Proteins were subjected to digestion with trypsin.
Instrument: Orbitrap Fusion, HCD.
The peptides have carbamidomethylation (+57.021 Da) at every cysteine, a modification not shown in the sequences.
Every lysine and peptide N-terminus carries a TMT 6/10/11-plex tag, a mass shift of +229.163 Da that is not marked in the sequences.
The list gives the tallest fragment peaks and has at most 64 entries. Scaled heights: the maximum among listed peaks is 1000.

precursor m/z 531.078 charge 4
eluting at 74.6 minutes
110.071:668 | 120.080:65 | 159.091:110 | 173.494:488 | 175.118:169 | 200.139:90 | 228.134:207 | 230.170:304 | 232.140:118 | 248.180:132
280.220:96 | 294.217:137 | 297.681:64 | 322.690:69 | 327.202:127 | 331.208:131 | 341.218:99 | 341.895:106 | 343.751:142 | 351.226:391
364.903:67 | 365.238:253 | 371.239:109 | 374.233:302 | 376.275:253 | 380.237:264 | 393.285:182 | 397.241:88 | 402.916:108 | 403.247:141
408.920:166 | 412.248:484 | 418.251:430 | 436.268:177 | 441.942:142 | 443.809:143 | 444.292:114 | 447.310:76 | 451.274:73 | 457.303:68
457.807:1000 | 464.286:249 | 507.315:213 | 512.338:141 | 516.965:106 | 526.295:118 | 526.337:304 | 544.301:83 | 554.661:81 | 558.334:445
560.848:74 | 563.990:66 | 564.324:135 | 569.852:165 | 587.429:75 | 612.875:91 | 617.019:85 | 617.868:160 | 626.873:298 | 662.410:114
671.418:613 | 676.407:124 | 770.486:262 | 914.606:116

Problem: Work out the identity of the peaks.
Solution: imm H at 110.071; y1 at 175.118; internal IN-CO at 200.139; internal IN at 228.134; intact tag at 230.170; y2 at 232.140; b1^2 at 294.217; internal VIN at 327.202; y3 at 331.208; internal INL at 341.218; b2^2 at 343.751; b5^3 at 351.226; b6^3 at 380.237; b3^2 at 393.285; b7^3 at 418.251; y4 at 444.292; b8^3 at 451.274; b4^2 at 457.807; b5^2 at 526.337; y5 at 558.334; b6-H2O^2 at 560.848; b6^2 at 569.852; b1 at 587.429; b7-H2O^2 at 617.868; b7^2 at 626.873; y6 at 671.418; b8^2 at 676.407; y7 at 770.486; b4 at 914.606

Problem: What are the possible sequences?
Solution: KVVEHSNVVINLVGR
Probability: 0.99

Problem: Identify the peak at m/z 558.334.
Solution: The ion y5 accounts for m/z 558.334: the last 5 residues (NLVGR), charge 1+.

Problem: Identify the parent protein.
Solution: NADH dehydrogenase [ubiquinone] 1 alpha subcomplex subunit 9, mitochondrial (NDUFA9, A0A287AE88), residues 118 to 132; it is shared, with other genes numbering 13.

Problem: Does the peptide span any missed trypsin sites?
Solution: It contains 1, located after K1.

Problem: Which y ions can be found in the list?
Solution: y1, y2, y3, y4, y5, y6 and y7.